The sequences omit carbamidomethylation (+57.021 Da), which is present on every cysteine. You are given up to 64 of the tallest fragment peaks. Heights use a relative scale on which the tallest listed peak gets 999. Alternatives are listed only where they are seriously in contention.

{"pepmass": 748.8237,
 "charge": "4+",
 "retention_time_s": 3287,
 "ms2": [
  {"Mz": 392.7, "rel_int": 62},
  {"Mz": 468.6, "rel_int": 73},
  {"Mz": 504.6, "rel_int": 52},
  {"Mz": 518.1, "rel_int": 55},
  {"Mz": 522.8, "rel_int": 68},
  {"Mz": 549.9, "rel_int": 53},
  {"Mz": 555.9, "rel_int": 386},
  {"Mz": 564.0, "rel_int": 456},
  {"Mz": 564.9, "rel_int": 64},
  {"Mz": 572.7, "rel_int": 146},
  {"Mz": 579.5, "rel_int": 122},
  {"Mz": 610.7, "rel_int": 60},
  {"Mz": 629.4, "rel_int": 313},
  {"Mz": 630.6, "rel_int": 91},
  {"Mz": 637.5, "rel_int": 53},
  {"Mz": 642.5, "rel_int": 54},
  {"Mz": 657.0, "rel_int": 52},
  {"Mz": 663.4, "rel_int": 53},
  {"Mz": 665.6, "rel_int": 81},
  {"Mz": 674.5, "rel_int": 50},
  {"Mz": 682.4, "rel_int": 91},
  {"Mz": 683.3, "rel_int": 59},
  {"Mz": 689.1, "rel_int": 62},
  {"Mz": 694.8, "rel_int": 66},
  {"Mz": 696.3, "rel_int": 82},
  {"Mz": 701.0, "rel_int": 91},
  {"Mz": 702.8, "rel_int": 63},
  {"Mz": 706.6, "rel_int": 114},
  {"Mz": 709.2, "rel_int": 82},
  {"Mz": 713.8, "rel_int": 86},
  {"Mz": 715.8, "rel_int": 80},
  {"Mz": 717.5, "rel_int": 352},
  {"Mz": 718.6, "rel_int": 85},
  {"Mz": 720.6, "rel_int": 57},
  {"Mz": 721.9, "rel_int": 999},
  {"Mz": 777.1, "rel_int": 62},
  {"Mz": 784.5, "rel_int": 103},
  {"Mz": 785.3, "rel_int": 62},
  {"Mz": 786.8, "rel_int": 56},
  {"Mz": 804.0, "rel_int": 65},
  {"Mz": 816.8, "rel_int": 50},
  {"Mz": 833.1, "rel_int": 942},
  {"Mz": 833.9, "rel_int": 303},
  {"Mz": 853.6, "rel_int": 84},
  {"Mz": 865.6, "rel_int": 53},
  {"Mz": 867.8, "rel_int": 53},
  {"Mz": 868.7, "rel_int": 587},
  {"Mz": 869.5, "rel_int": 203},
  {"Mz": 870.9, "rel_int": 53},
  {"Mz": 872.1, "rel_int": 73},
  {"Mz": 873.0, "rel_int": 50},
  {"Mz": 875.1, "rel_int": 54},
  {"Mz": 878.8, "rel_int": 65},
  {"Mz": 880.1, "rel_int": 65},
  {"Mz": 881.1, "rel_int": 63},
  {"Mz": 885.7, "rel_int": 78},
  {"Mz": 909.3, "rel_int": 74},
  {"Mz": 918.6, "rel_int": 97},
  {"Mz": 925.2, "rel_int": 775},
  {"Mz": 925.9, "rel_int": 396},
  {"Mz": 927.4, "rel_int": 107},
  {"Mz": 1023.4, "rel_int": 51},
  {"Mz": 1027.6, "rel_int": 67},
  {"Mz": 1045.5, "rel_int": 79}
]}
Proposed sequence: NPCANGGLCTVLAPGEVGCDCSHTGFGGK
ID confidence: 0.90
Also possible: none
Mods: only the fixed ones; Calculated monoisotopic mass: 2991.2732 Da; Mass error: -2.5 ppm; Neutral mass: 2991.266 Da; Stretches of unproven order: N1-T10, G15-K29
Explained peaks: 555.9: y16+++, 579.5: y17+++, 629.4: b12++, 713.8: b14++, 784.5: y15++ or b8, 833.1: y16++, 868.7: y17++, 925.2: y18++, 927.4: b9-NH3, 1045.5: b10

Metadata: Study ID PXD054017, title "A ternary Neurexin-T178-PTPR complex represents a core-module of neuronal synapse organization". The study's record names Mus musculus and Rattus norvegicus. Experimental condition: material: brain membrane fraction; treatment: affinity purification with anti-NRX1-3; method: Orbitrap Elite, CID top10. Enzyme used for proteolysis: trypsin. Method used for fragmentation: CID. Expect fragment mass errors of up to 0.5 m/z.